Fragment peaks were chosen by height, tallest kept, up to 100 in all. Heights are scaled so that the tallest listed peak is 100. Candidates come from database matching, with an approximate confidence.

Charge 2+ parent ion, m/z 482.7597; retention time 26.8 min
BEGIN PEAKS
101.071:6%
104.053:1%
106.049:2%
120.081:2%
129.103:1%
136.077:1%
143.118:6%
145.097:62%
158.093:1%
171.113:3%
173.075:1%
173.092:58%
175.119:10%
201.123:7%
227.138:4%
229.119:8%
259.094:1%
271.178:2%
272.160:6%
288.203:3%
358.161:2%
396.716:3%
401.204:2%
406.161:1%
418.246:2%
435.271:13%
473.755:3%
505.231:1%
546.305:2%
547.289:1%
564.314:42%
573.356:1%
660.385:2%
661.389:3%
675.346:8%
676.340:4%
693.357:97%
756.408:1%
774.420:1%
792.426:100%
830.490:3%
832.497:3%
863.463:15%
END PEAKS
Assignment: TAVEEFIR
ID confidence: 99%
PTMs: none; Calculated monoisotopic mass: 963.5025 Da; Explained intensity: 93%; Bonds covered: 7 of 7; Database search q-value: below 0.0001; Protein match: Linalool 8-monooxygenase (Celly_2485, F0RI21); Residues the ladder does not order: none
Fragment annotation: y1 +R (175.12), y2 +I (288.20), y3 +F (435.27), y4 +E (564.31), y5 +E (693.36), y6 +V (792.43), y6++ (396.72), y7 +A (863.46), b2 +TA (173.09), b3 +V (272.16), b4 +E (401.20), y1-NH3 (158.09), y2-NH3 (271.18), y3-NH3 (418.25), y4-H2O (546.31), y4-NH3 (547.29), y5-H2O (675.35), y6-H2O (774.42), a2 (145.10), precursor-H2O++ (473.76), AV-CO internal (143.12), AV internal (171.11), VE-CO internal (201.12), VE internal (229.12), EE internal (259.09), VEE internal (358.16), EEF internal (406.16), VEEF internal (505.23), Imm-F (120.08)

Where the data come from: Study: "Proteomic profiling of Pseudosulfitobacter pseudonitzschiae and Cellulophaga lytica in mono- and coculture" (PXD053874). The study's record names Cellulophaga lytica and Pseudosulfitobacter pseudonitzschiae. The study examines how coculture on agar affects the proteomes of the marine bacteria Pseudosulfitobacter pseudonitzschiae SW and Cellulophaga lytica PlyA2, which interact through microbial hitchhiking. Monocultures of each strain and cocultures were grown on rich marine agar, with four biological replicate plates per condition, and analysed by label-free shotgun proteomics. Cleavage enzyme: trypsin. Note that the data were acquired on Orbitrap Exploris 480 with HCD fragmentation.